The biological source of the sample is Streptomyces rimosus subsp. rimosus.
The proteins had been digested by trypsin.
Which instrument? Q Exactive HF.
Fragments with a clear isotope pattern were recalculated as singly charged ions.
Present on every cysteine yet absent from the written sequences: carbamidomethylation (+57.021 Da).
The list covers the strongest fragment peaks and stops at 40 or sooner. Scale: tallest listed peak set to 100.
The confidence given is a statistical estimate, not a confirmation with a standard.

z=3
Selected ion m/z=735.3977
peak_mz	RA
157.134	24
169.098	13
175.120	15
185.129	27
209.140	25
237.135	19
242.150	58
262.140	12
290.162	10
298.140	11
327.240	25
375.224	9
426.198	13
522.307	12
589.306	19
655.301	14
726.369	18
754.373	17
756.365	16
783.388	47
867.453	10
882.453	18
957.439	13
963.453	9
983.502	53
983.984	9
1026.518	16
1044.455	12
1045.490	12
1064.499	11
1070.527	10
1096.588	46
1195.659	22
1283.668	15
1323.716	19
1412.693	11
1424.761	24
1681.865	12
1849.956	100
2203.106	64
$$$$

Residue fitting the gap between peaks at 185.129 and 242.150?
The gap amounts to 57.021; the matching residue is glycine (G) at residue mass 57.021.

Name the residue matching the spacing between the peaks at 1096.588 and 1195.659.
The two peaks differ by 99.071; this matches valine (V), residue mass 99.068.

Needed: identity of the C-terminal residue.
The residue is arginine (R).

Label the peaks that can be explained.
175.120 -> y(1)+; 589.306 -> y(7)+; 726.369 -> y(8)+; 783.388 -> y(9)+; 882.453 -> y(10)+; 983.502 -> y(11)+; 1096.588 -> y(12)+; 1195.659 -> y(13)+; 1323.716 -> y(14)+; 1424.761 -> y(15)+; 1681.865 -> y(17)+; 1849.956 -> y(19)+; 185.129 -> b(2)+; 242.150 -> b(3)+; 157.134 -> a(2)+; 169.098 -> int PA; 298.140 -> int PAE; 426.198 -> int PAEQ

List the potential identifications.
AIGIPAEQTQVITVGHGGAAGTR (99%)